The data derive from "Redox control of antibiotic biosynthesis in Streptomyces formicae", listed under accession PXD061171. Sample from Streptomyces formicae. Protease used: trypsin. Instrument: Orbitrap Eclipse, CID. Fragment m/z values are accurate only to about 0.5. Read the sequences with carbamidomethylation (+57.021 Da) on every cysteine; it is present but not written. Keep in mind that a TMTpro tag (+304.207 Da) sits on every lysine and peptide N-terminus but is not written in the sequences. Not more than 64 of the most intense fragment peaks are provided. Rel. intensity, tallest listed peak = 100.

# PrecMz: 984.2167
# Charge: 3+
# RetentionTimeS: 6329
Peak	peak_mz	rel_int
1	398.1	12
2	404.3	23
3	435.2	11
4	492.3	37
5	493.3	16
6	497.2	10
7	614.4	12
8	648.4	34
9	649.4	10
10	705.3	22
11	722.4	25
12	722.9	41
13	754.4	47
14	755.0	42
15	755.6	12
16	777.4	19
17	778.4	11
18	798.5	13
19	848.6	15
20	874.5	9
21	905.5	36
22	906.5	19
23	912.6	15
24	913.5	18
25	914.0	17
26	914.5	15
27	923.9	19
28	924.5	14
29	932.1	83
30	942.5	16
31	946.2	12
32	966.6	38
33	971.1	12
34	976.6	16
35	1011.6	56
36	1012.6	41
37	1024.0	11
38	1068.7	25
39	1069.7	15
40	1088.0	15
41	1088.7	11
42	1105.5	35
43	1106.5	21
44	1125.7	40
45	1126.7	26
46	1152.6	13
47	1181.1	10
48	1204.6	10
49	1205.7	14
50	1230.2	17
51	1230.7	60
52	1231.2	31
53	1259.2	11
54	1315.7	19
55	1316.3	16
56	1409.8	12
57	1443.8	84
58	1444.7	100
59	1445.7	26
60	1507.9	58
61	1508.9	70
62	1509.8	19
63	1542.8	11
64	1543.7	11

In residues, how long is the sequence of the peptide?
The peptide is 28 residues long.

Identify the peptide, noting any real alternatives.
VPLLANVGGPADVPAAVEAGAEGVGLFR, firm

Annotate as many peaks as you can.
* 404.3 = b1
* 435.2 = y3
* 492.3 = y4
* 493.3 = y4 isotope
* 614.4 = b3
* 648.4 = y6
* 649.4 = y6 isotope
* 722.9 = y15++
* 754.4 = b13++
* 777.4 = y7
* 778.4 = y7 isotope
* 798.5 = b5
* 848.6 = y8
* 905.5 = y9
* 906.5 = y9 isotope
* 912.6 = b6
* 913.5 = y19++
* 923.9 = b17++
* 942.5 = y20++
* 976.6 = y10
* 1011.6 = b7
* 1012.6 = b7 isotope
* 1068.7 = b8
* 1069.7 = b8 isotope
* 1105.5 = y11
* 1106.5 = y11 isotope
* 1125.7 = b9
* 1126.7 = b9 isotope
* 1204.6 = y12
* 1205.7 = b10-NH3
* 1230.7 = b24++
* 1259.2 = b25++
* 1443.8 = y15
* 1507.9 = b13
* 1542.8 = y16
* 1543.7 = y16 isotope